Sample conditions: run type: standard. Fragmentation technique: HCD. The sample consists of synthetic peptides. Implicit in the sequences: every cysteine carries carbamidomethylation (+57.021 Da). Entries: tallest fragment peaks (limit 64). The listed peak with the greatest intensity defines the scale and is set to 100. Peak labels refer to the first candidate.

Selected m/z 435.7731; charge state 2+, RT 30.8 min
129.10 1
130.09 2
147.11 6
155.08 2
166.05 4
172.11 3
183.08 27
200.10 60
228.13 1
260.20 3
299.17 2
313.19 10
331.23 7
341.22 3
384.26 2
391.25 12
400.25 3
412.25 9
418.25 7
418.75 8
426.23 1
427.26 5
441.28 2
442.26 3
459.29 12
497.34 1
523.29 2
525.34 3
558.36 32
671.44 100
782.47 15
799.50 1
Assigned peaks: y6+ = 671.44 | b2+ = 200.10 | y5+ = 558.36 | b2-NH3+ = 183.08 | y7-NH3+ = 782.47 | y4+ = 459.29 | b3+ = 313.19 | b4+ = 412.25 | y3+ = 331.23 | y1+ = 147.11 | p-NH3++ = 427.26 | y7++ = 400.25 | y2+ = 260.20 | y4-NH3+ = 442.26 | a2+ = 172.11 | QLV internal = 341.22 | VQA internal = 299.17 | b5-NH3+ = 523.29 | y4-H2O+ = 441.28 | y1-NH3+ = 130.09 | a4+ = 384.26 | y1-H2O+ = 129.10 | y7+ = 799.50 | VQ internal = 228.13
Proposed sequence: AQLVQALK 0.99
Modifications: none; Molecular formula: C39H71N11O11; Mass error: -2.1 ppm; Matched intensity: 89%; Observed mass: 869.532 Da; Stretches of unproven order: none